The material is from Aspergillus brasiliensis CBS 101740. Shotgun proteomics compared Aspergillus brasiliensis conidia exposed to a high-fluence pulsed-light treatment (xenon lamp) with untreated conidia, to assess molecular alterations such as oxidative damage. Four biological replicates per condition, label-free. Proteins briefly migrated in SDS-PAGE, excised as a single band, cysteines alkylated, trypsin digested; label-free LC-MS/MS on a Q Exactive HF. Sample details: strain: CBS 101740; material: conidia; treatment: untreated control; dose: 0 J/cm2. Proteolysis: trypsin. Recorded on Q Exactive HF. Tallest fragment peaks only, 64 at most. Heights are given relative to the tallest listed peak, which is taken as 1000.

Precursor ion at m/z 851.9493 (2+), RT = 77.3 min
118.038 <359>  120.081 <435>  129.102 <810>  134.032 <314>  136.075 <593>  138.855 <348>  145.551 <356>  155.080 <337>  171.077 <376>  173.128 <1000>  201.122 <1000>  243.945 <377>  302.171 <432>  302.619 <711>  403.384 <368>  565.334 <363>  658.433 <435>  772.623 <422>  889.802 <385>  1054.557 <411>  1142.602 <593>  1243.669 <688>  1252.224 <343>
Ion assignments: [(565.334, "y5"), (1142.602, "y10"), (1243.669, "y11"), (201.122, "b2"), (302.171, "b3"), (129.102, "y1-H2O"), (173.128, "a2"), (136.075, "immonium Y")]
Interpretation: SLTSATSDYIVYALAK
Confidence: probable
Calculated mass: 1701.8825 Da
Backbone bonds with an ion: 5 of 15
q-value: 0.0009
Organism: Aspergillus brasiliensis
Measured neutral mass: 1701.884 Da
Order not fixed by the main ion series: S1-L2, S4-A5, S7-V11, Y12-K16